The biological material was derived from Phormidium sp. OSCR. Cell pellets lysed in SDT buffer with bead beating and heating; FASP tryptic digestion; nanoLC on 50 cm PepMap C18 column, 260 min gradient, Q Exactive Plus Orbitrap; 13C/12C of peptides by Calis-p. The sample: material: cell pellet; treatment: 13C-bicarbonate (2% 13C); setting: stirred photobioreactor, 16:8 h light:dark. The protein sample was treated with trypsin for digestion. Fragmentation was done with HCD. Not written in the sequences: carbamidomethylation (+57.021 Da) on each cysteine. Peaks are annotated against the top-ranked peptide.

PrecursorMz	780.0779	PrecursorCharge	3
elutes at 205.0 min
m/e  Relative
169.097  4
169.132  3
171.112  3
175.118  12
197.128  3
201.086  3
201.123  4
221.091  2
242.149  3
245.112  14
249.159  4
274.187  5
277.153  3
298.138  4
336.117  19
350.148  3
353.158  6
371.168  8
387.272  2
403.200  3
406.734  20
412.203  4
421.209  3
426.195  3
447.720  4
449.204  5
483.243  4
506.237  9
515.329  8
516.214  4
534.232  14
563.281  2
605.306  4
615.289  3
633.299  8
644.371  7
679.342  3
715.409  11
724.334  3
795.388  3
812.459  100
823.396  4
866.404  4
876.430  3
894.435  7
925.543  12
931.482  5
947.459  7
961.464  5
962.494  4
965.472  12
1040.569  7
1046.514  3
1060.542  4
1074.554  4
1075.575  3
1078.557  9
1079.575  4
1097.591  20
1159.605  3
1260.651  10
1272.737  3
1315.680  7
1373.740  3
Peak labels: y1 +R (175.118), y2 +V (274.187), y3 +L (387.272), y4 +Q (515.329), y5 +E (644.371), y6 +A (715.409), y7 +P (812.459), y7^2+ (406.734), y8 +L (925.543), y9 +D (1040.569), y10 +G (1097.591), y11 +Y (1260.651), y12 +L (1373.740), b2 +VA (171.112), b5 +TQY (563.281), b7 +LM[Oxidation] (823.396), b8 +A (894.435), b9 +A (965.472), b10 +L (1078.557), y10-18 (1079.575), b8-18 (876.430), b9-18 (947.459), b10-18 (1060.542), PA internal (169.097), AE internal (201.086), YG internal (221.091), QL internal (242.149), YL-28 internal (249.159), YL internal (277.153), PAE internal (298.138), YGD internal (336.117), LM[Oxidation]AA internal (403.200), PAEQ internal (426.195), LYGD internal (449.204)
Likeliest peptide: VATQYLM[Oxidation]AALYGDLPAEQLVR (very strong, 99%)
Theoretical neutral mass: 2337.2039 Da | Precursor error: +3.4 ppm | Intensity explained: 69% | Bond coverage: 16 of 20 | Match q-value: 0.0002 | Observed mass: 2337.212 Da | Order not shown by the fragments: V1-A2, T3-Y5, L6-M7